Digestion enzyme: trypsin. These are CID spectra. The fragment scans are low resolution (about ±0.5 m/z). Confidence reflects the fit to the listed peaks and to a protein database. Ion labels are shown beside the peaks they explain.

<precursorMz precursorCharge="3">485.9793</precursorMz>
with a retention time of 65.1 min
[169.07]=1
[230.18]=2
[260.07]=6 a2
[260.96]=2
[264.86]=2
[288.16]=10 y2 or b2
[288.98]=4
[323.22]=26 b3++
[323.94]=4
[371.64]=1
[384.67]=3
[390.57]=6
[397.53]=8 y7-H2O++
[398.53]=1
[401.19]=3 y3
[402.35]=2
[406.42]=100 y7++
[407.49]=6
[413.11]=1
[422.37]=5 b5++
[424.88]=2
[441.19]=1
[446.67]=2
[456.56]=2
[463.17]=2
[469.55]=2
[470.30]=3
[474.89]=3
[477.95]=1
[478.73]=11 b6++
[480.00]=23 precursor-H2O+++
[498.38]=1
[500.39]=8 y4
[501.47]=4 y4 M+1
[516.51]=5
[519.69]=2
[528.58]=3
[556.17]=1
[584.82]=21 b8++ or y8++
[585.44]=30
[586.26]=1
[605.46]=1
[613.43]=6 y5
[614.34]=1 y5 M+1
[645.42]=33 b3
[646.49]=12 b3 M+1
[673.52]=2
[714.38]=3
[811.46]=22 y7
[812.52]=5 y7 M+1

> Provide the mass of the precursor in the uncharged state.
It comes to 1454.916 Da, via (m/z − 1.00728) × 3.

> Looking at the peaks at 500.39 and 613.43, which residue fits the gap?
The gap is 113.04, which matches leucine or isoleucine (L/I), residue mass 113.08.

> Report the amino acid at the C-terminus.
The residue is arginine (R).

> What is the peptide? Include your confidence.
TWK[TMT6plex]PTLVILR (high)